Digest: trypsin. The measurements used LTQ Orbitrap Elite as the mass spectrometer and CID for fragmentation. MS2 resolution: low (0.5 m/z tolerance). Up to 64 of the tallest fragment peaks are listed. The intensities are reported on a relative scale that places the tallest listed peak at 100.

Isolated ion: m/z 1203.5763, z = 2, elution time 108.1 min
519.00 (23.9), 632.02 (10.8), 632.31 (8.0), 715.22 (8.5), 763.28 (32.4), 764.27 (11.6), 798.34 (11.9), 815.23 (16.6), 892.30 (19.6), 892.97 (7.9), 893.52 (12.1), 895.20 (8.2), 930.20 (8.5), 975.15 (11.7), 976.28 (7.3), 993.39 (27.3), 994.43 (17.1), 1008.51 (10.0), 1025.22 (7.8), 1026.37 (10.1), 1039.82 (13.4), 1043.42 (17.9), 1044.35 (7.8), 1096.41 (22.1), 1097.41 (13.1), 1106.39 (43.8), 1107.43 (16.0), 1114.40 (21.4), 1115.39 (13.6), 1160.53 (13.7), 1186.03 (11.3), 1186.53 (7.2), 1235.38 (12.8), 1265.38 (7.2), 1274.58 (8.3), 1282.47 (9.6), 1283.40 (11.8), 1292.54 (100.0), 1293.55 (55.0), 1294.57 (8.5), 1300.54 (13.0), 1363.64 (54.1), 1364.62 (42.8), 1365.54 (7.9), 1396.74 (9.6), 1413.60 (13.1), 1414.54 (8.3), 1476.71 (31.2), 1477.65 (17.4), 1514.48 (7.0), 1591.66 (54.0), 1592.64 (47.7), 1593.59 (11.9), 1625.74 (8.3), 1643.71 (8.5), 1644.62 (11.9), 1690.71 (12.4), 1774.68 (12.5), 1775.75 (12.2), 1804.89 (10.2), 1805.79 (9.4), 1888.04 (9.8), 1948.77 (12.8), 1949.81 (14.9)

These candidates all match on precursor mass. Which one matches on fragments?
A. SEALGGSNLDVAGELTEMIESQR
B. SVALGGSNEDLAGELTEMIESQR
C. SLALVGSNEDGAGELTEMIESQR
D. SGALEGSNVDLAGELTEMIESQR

Answer: D (SGALEGSNVDLAGELTEMIESQR).

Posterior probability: 0.99
Labelled peaks:
632.31	y5
763.28	y6
764.27	y6 isotope
798.34	b9-NH3
815.23	b9
892.30	y7
930.20	b10
975.15	y18++
993.39	y8
994.43	y8 isotope
1025.22	b11-H2O
1026.37	b11-NH3
1043.42	b11
1044.35	b11 isotope
1096.41	b12-H2O
1106.39	y9
1107.43	y9 isotope
1114.40	b12
1115.39	b12 isotope
1235.38	y10
1274.58	y11-H2O
1282.47	b14-H2O
1283.40	b14-NH3
1292.54	y11
1293.55	y11 isotope
1300.54	b14
1363.64	y12
1364.62	y12 isotope
1413.60	b15
1414.54	b15 isotope
1476.71	y13
1477.65	y13 isotope
1514.48	b16
1591.66	y14
1592.64	y14 isotope
1625.74	b17-H2O
1643.71	b17
1690.71	y15
1774.68	b18
1775.75	b18 isotope
1804.89	y16
1805.79	y16 isotope
1948.77	y18
1949.81	y18 isotope